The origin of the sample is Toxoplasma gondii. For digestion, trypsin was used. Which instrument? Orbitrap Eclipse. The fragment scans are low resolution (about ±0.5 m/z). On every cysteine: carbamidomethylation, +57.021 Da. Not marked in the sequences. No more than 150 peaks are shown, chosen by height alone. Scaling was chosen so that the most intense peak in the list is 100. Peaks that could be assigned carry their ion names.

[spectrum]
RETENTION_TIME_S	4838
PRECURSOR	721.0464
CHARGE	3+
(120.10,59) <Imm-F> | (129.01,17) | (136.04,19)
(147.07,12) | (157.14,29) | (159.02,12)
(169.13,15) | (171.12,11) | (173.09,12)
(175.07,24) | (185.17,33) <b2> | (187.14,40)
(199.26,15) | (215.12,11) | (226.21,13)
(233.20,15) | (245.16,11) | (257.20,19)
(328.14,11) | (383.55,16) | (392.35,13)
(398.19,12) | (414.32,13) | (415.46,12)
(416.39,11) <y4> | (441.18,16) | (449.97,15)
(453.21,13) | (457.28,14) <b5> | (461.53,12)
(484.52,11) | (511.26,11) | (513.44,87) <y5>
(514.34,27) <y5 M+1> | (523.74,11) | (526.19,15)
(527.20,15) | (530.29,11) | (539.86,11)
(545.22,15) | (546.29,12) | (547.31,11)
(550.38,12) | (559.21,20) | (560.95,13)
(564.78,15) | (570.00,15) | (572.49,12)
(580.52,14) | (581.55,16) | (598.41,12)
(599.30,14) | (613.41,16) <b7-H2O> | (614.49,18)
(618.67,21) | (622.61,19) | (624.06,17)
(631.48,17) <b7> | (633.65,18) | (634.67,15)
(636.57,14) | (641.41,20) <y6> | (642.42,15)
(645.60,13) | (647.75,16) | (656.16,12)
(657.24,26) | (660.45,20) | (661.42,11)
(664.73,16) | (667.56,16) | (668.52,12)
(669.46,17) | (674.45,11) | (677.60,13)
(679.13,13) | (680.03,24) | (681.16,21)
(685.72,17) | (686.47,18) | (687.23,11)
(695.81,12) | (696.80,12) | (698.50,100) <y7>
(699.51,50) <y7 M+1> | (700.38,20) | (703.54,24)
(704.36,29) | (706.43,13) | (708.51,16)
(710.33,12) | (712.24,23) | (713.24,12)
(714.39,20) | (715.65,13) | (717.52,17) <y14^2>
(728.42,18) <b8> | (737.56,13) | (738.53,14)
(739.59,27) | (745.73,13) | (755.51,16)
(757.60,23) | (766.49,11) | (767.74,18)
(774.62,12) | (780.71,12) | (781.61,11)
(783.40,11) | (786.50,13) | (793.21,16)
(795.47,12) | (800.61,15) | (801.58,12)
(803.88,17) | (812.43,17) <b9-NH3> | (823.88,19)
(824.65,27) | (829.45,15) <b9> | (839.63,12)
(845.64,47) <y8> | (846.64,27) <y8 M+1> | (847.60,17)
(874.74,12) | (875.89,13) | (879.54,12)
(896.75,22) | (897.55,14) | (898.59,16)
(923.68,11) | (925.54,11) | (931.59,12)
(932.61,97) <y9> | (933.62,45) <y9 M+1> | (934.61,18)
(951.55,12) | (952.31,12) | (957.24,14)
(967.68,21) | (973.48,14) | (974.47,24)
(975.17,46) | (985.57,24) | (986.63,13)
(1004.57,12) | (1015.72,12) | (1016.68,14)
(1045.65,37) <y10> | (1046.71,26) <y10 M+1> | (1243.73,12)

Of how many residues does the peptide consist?
22 residues in total.

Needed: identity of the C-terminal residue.
That is arginine (R).

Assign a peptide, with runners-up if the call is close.
ALSNASSPTSSLLSFGQPGALR
ID confidence: high
Other possibilities: n/a

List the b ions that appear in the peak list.
b2, b5, b7, b8 and b9.

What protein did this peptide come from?
RNA pseudouridine synthase superfamily protein (TGME49_306660, S8EVM2), residues 6092 to 6113.

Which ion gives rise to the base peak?
Assignment for m/z 698.50: y7, i.e. the last 7 residues (GQPGALR), charge 1+.